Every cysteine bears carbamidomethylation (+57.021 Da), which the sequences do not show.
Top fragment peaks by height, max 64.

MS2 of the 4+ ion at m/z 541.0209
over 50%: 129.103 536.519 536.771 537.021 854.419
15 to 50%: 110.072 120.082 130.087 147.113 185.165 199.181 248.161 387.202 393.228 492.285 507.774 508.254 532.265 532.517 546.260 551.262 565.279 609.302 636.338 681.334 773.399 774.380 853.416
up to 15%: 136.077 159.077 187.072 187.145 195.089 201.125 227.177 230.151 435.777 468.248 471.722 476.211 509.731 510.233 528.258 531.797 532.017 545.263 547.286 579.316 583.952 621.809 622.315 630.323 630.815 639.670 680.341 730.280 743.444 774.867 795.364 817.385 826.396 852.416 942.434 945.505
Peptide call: EDKLKGETMDLQHGSPFTK
Est. probability: 99%
Other contenders: none
Backbone bonds with an ion: 10 of 18
Order not fixed by the main ion series: E1-D2, K3-E7, T8-D10, P16-F17
Ion assignments: 147.113 = y1 +K, 248.161 = y2 +T, 492.285 = y4 +PF, 579.316 = y5 +S, 636.338 = y6 +G, 773.399 = y7 +H, 387.202 = y7^2, 507.774 = y9^2 +LQ, 681.334 = y12^2 +TMD, 639.670 = y17^3, 630.815 = b11^2, 528.258 = b14^3 +QHG, 129.103 = y1-H2O, 130.087 = y1-NH3, 230.151 = y2-H2O, 468.248 = b4-H2O, 621.809 = b11-H2O^2, 826.396 = b15-H2O^2, 536.519 = parent-H2O^4, 536.771 = parent-NH3^4, 159.077 = internal GE-CO, 187.072 = internal GE, 195.089 = internal HG, 110.072 = Imm-H, 120.082 = Imm-F, 537.021 = parent-NH3^4 isotope, 622.315 = b11-H2O^2 isotope

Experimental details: The analysed material came from Homo sapiens. Which fragmentation method? HCD.